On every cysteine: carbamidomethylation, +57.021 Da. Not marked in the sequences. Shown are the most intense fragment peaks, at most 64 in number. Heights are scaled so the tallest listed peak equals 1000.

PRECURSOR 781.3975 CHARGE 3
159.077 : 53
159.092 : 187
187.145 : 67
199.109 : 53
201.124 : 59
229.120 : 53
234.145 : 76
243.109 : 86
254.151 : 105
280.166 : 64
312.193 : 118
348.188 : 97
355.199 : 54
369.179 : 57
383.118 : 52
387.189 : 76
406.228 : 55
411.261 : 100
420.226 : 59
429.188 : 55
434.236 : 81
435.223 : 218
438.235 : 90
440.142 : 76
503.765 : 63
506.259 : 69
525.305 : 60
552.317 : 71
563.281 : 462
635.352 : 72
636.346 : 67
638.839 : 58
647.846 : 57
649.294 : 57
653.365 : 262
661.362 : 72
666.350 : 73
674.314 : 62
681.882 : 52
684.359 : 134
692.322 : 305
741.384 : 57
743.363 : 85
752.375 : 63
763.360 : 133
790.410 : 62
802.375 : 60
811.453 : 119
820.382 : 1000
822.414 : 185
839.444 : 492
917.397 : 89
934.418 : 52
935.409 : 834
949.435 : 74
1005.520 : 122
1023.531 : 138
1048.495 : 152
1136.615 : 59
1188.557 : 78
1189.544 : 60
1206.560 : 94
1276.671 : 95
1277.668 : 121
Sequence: TPLVNQWPSLGTLN(+0.98)GAEGASNSK [confident]
Calculated monoisotopic mass: 2341.1550 Da | Matched intensity: 81% | Bond coverage: 18 of 22 | Protein: RUN domain-containing protein 3A (RUNDC3A, Q59EK9) | Residues whose order the peaks leave open: T1-P2, P8-S9, G11-T12, S22-K23
Annotated peaks:
- int GT, 159.077
- imm(W), 159.092
- b2+, 199.109
- int SL, 201.124
- int LN(+0.98), 229.120
- y2+, 234.145
- int NQ, 243.109
- b3+, 312.193
- y3+, 348.188
- int PSLG, 355.199
- int GTLN(+0.98), 387.189
- b4+, 411.261
- int NQW, 429.188
- y4+, 435.223
- y5+, 506.259
- b5+, 525.305
- int PLVNQ, 552.317
- y6+, 563.281
- b6-H2O+, 635.352
- b6+, 653.365
- y7-H2O+, 674.314
- y7+, 692.322
- y16-H2O++, 743.363
- y16++, 752.375
- y8+, 763.360
- y9-H2O+, 802.375
- a7+, 811.453
- y9+, 820.382
- b7-NH3+, 822.414
- b7+, 839.444
- y10-H2O+, 917.397
- y10+, 935.409
- b9-H2O+, 1005.520
- b9+, 1023.531
- y11+, 1048.495
- b10+, 1136.615
- y13-H2O+, 1188.557
- y13-NH3+, 1189.544
- y13+, 1206.560
- b12-H2O+, 1276.671
- b12-NH3+, 1277.668

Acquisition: Sample species: Homo sapiens. The fragmentation method was HCD.